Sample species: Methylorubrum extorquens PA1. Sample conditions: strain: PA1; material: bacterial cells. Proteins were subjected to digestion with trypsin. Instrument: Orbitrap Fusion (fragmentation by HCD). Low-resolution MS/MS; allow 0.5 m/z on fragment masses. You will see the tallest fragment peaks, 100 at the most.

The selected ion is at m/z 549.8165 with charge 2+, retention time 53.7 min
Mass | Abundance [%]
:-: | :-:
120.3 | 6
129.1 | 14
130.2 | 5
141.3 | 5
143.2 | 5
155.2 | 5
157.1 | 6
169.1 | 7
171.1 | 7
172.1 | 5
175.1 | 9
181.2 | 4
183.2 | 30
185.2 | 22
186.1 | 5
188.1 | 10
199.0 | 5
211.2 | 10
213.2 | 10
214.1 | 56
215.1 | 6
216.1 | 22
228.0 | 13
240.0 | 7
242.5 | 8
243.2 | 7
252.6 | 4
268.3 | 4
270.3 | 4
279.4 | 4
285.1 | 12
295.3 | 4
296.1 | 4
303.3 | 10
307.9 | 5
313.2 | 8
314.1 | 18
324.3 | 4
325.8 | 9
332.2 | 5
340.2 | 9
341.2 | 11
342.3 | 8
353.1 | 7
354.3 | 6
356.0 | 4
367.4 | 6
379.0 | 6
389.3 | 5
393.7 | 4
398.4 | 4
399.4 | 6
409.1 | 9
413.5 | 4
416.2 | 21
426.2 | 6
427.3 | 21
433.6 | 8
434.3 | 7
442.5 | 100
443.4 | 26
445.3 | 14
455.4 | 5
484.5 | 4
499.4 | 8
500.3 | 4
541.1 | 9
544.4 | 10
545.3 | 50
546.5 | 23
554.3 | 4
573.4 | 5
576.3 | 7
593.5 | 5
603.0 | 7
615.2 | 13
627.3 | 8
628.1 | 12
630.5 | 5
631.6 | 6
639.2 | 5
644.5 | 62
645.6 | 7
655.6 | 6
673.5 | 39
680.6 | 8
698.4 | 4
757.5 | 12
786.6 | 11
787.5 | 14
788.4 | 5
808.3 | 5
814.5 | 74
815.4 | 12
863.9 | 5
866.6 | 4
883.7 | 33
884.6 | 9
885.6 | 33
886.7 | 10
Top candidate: GGVAGLVELQR
Match probability: 99%
Close rivals: none in contention
PTMs: none
Share of listed intensity explained: 34%
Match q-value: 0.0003
Source protein: Ribonuclease PH (rph, A9VZR7)
Residues: 223-233
Taxon: Methylorubrum extorquens
Fragment annotation: 814.5 = y7, 644.5 = y5, 214.1 = b3, 545.3 = y4, 885.6 = y8, 546.5 = y4 M+1, 416.2 = y3, 757.5 = y6, 815.4 = y7 M+1, 285.1 = b4, 303.3 = y2, 886.7 = y8 M+1, 541.1 = p-18(2+), 175.1 = y1, 645.6 = y5 M+1, 157.1 = y1-18, 455.4 = b6, 324.3 = b5-18, 554.3 = b7